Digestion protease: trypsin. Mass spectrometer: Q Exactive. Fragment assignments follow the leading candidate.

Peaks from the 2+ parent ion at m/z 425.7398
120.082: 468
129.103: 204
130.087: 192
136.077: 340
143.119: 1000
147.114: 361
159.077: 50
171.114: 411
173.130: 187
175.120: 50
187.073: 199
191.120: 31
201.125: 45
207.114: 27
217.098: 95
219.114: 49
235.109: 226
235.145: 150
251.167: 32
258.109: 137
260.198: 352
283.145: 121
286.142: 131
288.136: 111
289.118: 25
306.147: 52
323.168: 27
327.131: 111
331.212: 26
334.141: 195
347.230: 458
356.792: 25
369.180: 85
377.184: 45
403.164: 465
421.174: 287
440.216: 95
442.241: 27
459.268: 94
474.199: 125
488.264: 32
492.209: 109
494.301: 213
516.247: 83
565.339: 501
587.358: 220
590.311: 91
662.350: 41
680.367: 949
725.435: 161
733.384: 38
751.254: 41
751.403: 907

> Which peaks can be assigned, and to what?
147.11 → y_1
260.20 → y_2
347.23 → y_3
494.30 → y_4
565.34 → y_5
680.37 → y_6
751.40 → y_7
171.11 → b_2
286.14 → b_3
129.10 → y_1-H2O
130.09 → y_1-NH3
662.35 → y_6-H2O
143.12 → a_2
159.08 → internal-AD-CO
173.13 → internal-SI-CO
187.07 → internal-AD
191.12 → internal-AF-CO
201.13 → internal-SI
207.11 → internal-FS-CO
217.10 → internal-FS-H2O
219.11 → internal-AF
235.11 → internal-FS
258.11 → internal-ADA
288.14 → internal-AFS-H2O
306.15 → internal-AFS
334.14 → internal-DAF
421.17 → internal-DAFS
120.08 → immonium F

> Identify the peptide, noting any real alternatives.
VADAFSIK, secure, 99%

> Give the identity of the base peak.
The identity of the m/z 143.119 peak is a_2: the first 2 residues (VA), charge 1+, minus CO.

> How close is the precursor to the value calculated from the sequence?
+6.4 ppm, based on a calculated m/z of 425.7371.